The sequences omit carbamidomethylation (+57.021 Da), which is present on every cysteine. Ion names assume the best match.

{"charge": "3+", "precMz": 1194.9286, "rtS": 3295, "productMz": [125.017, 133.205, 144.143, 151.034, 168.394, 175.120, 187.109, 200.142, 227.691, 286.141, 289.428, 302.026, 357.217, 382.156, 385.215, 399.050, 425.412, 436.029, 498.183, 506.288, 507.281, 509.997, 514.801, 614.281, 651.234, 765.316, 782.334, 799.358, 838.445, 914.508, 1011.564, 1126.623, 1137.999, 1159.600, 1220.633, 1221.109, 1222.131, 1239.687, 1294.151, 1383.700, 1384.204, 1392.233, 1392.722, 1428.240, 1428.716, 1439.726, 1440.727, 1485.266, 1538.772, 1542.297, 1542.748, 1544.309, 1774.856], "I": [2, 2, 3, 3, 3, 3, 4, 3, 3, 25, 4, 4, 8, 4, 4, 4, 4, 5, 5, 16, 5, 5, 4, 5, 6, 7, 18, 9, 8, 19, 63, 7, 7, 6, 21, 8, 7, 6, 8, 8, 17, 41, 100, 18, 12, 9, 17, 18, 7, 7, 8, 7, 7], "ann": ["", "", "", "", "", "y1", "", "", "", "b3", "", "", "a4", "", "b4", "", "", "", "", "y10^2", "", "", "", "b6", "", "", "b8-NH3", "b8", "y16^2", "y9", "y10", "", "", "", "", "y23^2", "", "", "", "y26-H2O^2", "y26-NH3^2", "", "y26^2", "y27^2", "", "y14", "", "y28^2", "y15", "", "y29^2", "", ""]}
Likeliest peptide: IGDVNDNAPVFSQ[+0.9840]SSYIVHVAENNPPGASISQVR
Match probability: 0.45
Could also be: IGDVNDNAPVFSQSSYIVHVAENN[+0.9840]PPGASISQVR [0.25]; IGDVNDNAPVFSQSSYIVHVAEN[+0.9840]NPPGASISQVR [0.15]
The doubt is over which residue is modified.
From protein: Protocadherin gamma-B4 (PCDHGB4, Q9UN71)
Neutral mass: 3581.764 Da

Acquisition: Derived from Homo sapiens. Spectra were acquired by HCD fragmentation.